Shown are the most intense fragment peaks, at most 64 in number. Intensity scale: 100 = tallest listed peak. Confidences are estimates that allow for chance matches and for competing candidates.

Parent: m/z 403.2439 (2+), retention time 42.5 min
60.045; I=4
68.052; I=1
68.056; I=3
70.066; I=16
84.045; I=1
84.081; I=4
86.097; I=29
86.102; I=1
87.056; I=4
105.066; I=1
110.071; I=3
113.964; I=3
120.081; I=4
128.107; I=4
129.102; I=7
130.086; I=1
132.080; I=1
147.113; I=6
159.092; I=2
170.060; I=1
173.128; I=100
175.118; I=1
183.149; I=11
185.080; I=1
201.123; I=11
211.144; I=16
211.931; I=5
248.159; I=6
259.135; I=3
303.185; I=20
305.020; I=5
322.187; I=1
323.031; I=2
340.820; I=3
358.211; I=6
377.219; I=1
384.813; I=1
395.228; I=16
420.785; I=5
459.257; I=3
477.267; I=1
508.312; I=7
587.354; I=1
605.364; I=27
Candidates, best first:
  SIPLFTK 99%
Modifications: none | Formula: C39H64N8O10 | Monoisotopic mass: 804.4745 Da | Mass error: -1.6 ppm | Share of listed intensity explained: 84% | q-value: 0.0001 | Measured neutral mass: 804.473 Da | Residues whose order the peaks leave open: S1-I2
Peak annotations: a1 60.045; imm(P) 70.066; imm(K-NH3) 84.081; imm(L/I) 86.097; imm(F) 120.081; y1-H2O 129.102; y1-NH3 130.086; y1 147.113; a2 173.128; internal-IP-CO 183.149; b2 201.123; internal-IP 211.144; y2 248.159; y5^2 303.185; internal-PLF 358.211; y3-H2O 377.219; y3 395.228; internal-PLFT 459.257; y4 508.312; y5-H2O 587.354; y5 605.364

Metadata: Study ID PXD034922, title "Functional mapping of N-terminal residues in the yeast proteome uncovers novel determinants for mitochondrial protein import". organism=Saccharomyces cerevisiae. IgG affinity purification of protein A-tagged NAT subunits with ribosomes; overnight trypsin digestion; nanoLC C18 50 cm column, 98 min gradient; Q Exactive Plus, positive mode, Top20 data-dependent HCD. Cleaved with trypsin. Fragmented by HCD.